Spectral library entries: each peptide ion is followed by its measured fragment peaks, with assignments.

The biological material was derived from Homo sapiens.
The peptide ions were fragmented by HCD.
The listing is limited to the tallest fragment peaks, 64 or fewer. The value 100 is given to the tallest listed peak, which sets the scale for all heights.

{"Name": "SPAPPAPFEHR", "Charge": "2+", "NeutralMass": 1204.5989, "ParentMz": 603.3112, "msms": [[110.0724, 7, "imm. H"], [120.0818, 3, "imm. F"], [129.1034, 2], [136.0766, 1], [141.1031, 7, "internal-PA-CO"], [157.0983, 12, "a_2"], [157.1348, 1], [166.0623, 5], [169.0984, 10, "internal-PA"], [175.1203, 9, "y_1"], [183.1508, 1], [185.0934, 20, "b_2"], [187.1095, 1], [195.1144, 1, "internal-PP"], [199.1821, 1], [201.1257, 1], [238.1202, 12, "b_3-H2O"], [251.1524, 1], [256.1308, 12, "b_3"], [266.1514, 6, "internal-PAP"], [279.1479, 3], [284.0121, 2], [300.1940, 3], [312.1804, 11, "y_2"], [333.1920, 1], [337.1906, 1, "internal-APPA"], [343.1764, 7, "y_5 2+"], [353.1841, 5, "b_4"], [378.6967, 1, "y_6 2+"], [408.1919, 3], [414.2570, 1], [427.2232, 14, "y_7 2+"], [467.2382, 1, "y_8-NH3 2+"], [473.7798, 1], [475.7494, 100, "y_8 2+"], [509.9921, 2], [511.2693, 2, "y_9 2+"], [521.2766, 3, "b_6"], [577.3162, 4], [585.3421, 1], [588.2963, 1, "y_4"], [588.8223, 2], [598.3147, 1], [617.3633, 3], [635.3205, 1], [639.3140, 4, "internal-PPAPFE"], [667.3088, 1], [685.3465, 22, "y_5"], [707.3587, 2], [748.3795, 1], [756.3843, 7, "y_6"], [757.9026, 1], [760.3859, 2], [766.3771, 3], [766.9132, 1], [776.3779, 2], [795.4835, 4], [827.5036, 11], [853.4360, 43, "y_7"], [865.4420, 2], [933.4730, 1, "y_8-NH3"], [950.4910, 32, "y_8"], [964.5590, 2], [1021.5250, 9, "y_9"]]}
How sure: almost certain

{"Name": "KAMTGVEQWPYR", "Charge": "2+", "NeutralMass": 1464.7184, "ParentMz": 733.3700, "msms": [[110.0718, 12], [110.8731, 8], [110.8801, 12], [120.0816, 12], [123.0138, 7], [127.0872, 8], [129.1025, 100], [130.0867, 15], [136.0757, 79, "imm. Y"], [141.3798, 9], [143.1183, 8], [147.1131, 14], [158.0928, 10, "y_1-NH3"], [167.0807, 8], [175.1190, 57, "y_1"], [197.1286, 8], [201.1248, 11], [204.7369, 7], [209.3379, 10], [215.1197, 10], [215.1384, 8], [217.1353, 11], [226.1192, 12], [227.0673, 16], [235.9516, 8], [237.6619, 8], [249.1600, 65], [258.1423, 9], [287.1973, 10], [288.1184, 14], [316.1143, 93], [387.1494, 42], [418.2110, 13, "y_3-NH3"], [435.2354, 44, "y_3"], [504.2661, 19], [525.5629, 12], [600.3574, 12], [621.3170, 19, "y_4"], [667.6805, 13], [679.1479, 12], [749.3654, 17, "y_5"], [752.0530, 13], [878.4191, 15, "y_6"], [879.4186, 15, "y_6 isotope"], [978.4878, 12], [1034.5154, 42, "y_8"], [1089.8171, 14], [1135.5532, 46, "y_9"], [1148.6356, 18], [1266.5977, 61, "y_10"], [1267.5825, 13], [1337.6265, 15, "y_11"]]}
How sure: almost certain